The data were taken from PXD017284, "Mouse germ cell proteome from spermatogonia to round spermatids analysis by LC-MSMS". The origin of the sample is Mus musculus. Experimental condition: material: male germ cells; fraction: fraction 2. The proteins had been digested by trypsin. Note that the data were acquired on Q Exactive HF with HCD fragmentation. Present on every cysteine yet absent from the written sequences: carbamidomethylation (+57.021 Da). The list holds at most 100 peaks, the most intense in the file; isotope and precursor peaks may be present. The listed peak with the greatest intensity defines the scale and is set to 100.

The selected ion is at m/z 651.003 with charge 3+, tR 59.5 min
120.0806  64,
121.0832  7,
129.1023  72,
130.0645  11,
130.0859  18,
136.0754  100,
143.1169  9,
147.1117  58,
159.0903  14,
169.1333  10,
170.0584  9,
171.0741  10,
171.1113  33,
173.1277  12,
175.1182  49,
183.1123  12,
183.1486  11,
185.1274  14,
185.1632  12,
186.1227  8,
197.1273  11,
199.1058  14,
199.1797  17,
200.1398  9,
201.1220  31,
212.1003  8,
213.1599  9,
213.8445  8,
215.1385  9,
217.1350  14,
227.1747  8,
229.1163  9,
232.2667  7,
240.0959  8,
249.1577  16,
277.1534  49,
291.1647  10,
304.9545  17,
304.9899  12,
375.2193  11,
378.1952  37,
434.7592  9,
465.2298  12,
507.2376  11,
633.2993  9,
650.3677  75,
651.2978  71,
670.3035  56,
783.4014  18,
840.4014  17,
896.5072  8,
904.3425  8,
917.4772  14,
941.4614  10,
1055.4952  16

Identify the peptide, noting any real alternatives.
- TPLDKDLINTGIYESSGK - 0.99

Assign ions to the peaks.
129.1023: y1-H2O
130.0859: y1-NH3
136.0754: imm. Y
147.1117: y1
171.1113: a2
186.1227: y2-H2O
199.1058: b2
291.1647: y3
378.1952: y4
507.2376: y5
670.3035: y6
783.4014: y7
840.4014: y8
896.5072: b8
941.4614: y9
1055.4952: y10

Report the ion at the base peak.
It is imm. Y at m/z 136.0754: the immonium ion of tyrosine.

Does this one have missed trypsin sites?
1, on the C-terminal side of K5.